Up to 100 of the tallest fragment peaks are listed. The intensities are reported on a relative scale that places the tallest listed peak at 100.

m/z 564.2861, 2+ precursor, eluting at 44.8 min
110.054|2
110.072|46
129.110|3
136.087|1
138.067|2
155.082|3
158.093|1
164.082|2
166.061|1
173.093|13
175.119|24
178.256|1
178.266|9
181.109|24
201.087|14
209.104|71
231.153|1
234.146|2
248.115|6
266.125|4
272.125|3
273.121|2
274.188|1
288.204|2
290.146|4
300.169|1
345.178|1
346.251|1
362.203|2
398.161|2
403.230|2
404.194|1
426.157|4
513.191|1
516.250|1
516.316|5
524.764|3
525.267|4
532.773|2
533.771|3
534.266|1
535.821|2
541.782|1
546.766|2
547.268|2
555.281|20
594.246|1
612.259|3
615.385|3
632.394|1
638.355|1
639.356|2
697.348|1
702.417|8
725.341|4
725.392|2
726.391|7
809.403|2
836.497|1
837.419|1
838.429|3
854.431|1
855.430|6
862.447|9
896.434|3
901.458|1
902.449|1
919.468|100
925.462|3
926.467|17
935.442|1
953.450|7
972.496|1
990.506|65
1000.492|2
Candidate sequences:
1. HAGC(cam)SVLIDR, 0.99
Modifications: carbamidomethylation on C4
Elemental formula: C46H78N16O15S
Theoretical neutral mass: 1126.5553 Da
Precursor error: +2.1 ppm
Matched intensity: 75%
Cleavages seen: 9 of 9
Precursor neutral mass: 1126.558 Da
Stretches of unproven order: none
Annotation: 110.072 = imm(H); 158.093 = y1-NH3; 175.119 = y1; 181.109 = a2; 209.104 = b2; 248.115 = b3-H2O; 266.125 = b3; 273.121 = y2-NH3; 290.146 = y2; 398.161 = a4; 403.230 = y3; 426.157 = b4; 513.191 = b5; 516.316 = y4; 555.281 = p-H2O++; 594.246 = b6-H2O; 612.259 = b6; 615.385 = y5; 697.348 = a7; 702.417 = y6; 725.341 = b7; 838.429 = b8; 862.447 = y7; 901.458 = y8-H2O; 902.449 = y8-NH3; 919.468 = y8; 935.442 = b9-H2O; 953.450 = b9; 972.496 = y9-H2O; 990.506 = y9
Looks chimeric with: AEAESLYQSK, 2+, precursor 563.28. Ions: 201.087 = b2; 234.146 = y2; 272.125 = b3; 362.203 = y3; 525.267 = y4; 638.355 = y5; 854.431 = y7; 925.462 = y8

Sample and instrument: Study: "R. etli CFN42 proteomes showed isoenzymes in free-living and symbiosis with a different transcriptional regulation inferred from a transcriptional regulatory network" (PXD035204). The sample derives from Rhizobium etli CFN 42. Experimental condition: strain: CFN42; material: free-living cells; setting: free-living culture; time: 6 h growth; medium: minimal medium with ammonium chloride and succinate. For digestion, trypsin was used. Acquisition: HCD on LTQ.